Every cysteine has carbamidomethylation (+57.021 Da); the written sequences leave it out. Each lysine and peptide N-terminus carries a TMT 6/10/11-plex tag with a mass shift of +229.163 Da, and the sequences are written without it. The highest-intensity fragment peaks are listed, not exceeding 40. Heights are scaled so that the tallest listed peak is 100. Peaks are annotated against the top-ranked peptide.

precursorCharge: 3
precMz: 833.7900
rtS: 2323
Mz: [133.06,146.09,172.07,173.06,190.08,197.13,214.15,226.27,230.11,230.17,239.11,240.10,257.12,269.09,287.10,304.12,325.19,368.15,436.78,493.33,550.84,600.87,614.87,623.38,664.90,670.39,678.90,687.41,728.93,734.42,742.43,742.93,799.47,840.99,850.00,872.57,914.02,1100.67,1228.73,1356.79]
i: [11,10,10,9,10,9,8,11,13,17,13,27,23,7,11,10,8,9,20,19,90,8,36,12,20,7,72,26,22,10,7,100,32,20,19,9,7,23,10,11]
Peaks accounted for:
ion	m/z
y1+	133.06
y2-H2O+	172.07
y2-NH3+	173.06
y2+	190.08
int. TQ	230.11
tag ion	230.17
int. QQ	257.12
y3-NH3+	287.10
y3+	304.12
b4++	436.78
b5++	493.33
b6++	550.84
b7++	614.87
b8-NH3++	670.39
b8++	678.90
b9-NH3++	734.42
b9++	742.93
b10++	799.47
b11-H2O++	840.99
b11++	850.00
b4+	872.57
b12++	914.02
b6+	1100.67
b7+	1228.73
b8+	1356.79
Peptide: GKVEIDQQQLTQQQLNGN
Confidence: 99%
Runners-up: none close
Elemental formula: C100[13C]8H181N29[15N]2O36; Calculated monoisotopic mass: 2498.3495 Da; Mass error: -0.5 ppm; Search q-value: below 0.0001; Species: Homo sapiens

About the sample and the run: The sample derives from Homo sapiens. The sample: strain: SaOS-2; material: osteosarcoma cells; tmt mix: MST4 overexpression and empty vector control, three replicates each. Protein cleavage by trypsin. Setup: Orbitrap Fusion, HCD.